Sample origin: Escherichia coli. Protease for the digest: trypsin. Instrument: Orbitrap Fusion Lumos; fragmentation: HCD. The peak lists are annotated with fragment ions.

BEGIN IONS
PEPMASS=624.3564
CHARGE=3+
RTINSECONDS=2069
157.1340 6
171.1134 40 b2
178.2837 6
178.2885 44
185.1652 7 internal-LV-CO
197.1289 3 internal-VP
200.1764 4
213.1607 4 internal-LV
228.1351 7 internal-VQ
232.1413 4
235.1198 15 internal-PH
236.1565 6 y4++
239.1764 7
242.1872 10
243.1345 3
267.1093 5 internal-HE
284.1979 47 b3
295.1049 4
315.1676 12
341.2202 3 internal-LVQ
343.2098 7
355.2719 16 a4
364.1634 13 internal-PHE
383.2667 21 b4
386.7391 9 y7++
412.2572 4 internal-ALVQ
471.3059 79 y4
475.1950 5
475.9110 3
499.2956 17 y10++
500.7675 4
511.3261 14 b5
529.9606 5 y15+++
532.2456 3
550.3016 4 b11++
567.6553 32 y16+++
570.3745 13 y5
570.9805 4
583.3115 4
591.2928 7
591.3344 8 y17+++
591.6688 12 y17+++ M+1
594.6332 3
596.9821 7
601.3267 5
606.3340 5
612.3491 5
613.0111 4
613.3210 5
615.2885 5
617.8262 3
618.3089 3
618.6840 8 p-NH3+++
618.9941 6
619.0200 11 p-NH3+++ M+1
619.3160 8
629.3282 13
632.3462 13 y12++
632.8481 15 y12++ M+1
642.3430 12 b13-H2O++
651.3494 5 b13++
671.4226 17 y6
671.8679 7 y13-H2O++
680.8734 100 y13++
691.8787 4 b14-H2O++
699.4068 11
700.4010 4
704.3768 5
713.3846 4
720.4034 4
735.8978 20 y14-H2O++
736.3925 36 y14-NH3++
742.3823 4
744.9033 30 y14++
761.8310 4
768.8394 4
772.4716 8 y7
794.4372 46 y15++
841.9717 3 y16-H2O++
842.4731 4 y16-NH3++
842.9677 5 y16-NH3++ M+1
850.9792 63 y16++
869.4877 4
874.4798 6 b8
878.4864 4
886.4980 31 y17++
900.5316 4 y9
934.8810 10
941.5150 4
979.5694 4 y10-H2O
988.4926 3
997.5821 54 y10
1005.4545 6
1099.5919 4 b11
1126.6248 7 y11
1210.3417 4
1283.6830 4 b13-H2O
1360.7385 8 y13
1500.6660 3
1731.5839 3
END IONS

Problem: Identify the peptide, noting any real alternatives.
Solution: {"VALVQPHEPGATTVPARK": "high, 99%"}